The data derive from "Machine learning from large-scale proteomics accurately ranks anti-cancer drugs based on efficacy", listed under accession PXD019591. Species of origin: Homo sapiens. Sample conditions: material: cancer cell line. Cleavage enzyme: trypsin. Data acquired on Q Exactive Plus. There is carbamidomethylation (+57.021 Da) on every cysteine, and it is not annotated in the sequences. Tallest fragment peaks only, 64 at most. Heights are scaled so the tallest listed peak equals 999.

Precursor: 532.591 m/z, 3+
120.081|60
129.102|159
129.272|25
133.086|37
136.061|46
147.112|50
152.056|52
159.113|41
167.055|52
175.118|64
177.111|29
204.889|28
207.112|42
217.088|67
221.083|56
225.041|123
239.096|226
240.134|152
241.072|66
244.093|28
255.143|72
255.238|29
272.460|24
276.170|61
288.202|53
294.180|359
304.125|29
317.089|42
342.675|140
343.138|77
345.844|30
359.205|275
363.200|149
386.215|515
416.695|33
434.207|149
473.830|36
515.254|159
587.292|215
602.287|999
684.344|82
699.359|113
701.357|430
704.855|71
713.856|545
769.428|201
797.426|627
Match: VS(+79.97)FRDPLVSEGGPR
Match confidence: almost certain
Elemental formula: C66H107N20O24P | Theoretical neutral mass: 1594.7505 Da | Backbone bonds with an ion: 6 of 13 | Protein match: Prickle planar cell polarity protein 3 (PRICKLE3, O43900) | Species: Homo sapiens | Order not fixed by the main ion series: V1-D5, P6-L7, G11-P13
Assignments: 602.287 -> y6, 797.426 -> b7-H3PO4, 386.215 -> y4, 701.357 -> y7, 587.292 -> b5-H3PO4, 515.254 -> y5, 342.675 -> b6-H3PO4^2, 684.344 -> b6-H3PO4, 343.138 -> b5^2, 255.143 -> y2-NH3, 175.118 -> y1, 120.081 -> imm F, 244.093 -> int(EGG)